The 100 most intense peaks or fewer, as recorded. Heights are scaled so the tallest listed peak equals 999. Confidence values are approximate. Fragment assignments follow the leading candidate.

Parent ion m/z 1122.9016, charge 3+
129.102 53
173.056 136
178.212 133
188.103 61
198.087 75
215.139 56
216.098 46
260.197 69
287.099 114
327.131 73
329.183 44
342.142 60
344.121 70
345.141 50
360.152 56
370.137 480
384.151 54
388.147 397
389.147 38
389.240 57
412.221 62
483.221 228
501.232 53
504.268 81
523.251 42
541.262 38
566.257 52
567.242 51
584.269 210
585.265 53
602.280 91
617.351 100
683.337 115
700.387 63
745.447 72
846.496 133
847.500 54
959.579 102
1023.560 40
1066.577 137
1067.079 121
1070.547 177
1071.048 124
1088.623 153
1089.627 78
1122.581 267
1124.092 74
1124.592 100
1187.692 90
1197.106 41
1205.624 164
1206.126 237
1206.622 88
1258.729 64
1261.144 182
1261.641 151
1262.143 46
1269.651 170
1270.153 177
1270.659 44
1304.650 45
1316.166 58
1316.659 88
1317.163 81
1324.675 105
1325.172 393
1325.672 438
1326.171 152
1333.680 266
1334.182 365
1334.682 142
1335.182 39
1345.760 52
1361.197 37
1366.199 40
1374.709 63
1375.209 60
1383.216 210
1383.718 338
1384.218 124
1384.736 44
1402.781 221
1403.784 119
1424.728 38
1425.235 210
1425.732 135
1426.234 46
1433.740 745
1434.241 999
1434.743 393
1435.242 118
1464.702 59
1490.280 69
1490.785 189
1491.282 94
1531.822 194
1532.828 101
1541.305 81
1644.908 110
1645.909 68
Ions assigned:
y2	260.197
y3	389.240
y4	504.268
y5	617.351
y6	745.447
y7	846.496
y8	959.579
y9	1088.623
y10	1187.692
y11	1258.729
y12	1345.760
y13	1402.781
y14	1531.822
y15	1644.908
y20^2	1066.577
y22^2	1205.624
y23^2	1269.651
y24^2	1333.680
y25^2	1383.216
y26^2	1433.740
y27^2	1490.280
y1-H2O	129.102
y22-NH3^2	1197.106
y24-H2O^2	1324.675
y24-NH3^2	1325.172
y25-NH3^2	1374.709
y26-H2O^2	1424.728
y26-NH3^2	1425.235
GSA-H2O internal	198.087
TI internal	215.139
GSA internal	216.098
TVQ internal	329.183
EGSA internal	345.141
SNGT internal	360.152
y7 isotope	847.500
y20^2 isotope	1067.079
y9 isotope	1089.627
y22^2 isotope	1206.126
y22^2 2nd isotope	1206.622
y23^2 isotope	1270.153
y23^2 2nd isotope	1270.659
y24-NH3^2 isotope	1325.672
y24-NH3^2 2nd isotope	1326.171
y24^2 isotope	1334.182
y24^2 2nd isotope	1334.682
y24^2 3rd isotope	1335.182
y25-NH3^2 isotope	1375.209
y25^2 isotope	1383.718
y25^2 2nd isotope	1384.218
y25^2 3rd isotope	1384.736
y13 isotope	1403.784
y26-NH3^2 isotope	1425.732
y26-NH3^2 2nd isotope	1426.234
y26^2 isotope	1434.241
y26^2 2nd isotope	1434.743
y26^2 3rd isotope	1435.242
y27^2 isotope	1490.785
y27^2 2nd isotope	1491.282
y14 isotope	1532.828
y15 isotope	1645.909
Proposed peptides:
#1 [Acetyl]-EN[Deamidated]TITVQQYDSNGTKLEGSAVEITKLDEIK	0.99
Modifications: acetylation on the N-terminus and deamidation on N2; Calculated mass: 3365.6726 Da; Intensity explained: 68%; Cleavages seen: 21 of 29; Measured neutral mass: 3365.683 Da; Stretches of unproven order: E1-T3, Y9-D10, S11-K15, I29-K30

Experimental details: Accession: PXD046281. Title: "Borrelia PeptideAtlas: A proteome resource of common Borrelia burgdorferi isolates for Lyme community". The material is from Borreliella burgdorferi. Experimental condition: run type: fraction series; strain: B31-5A4; extract: total proteome, high pH reversed-phase fractionation; fraction: fraction 12.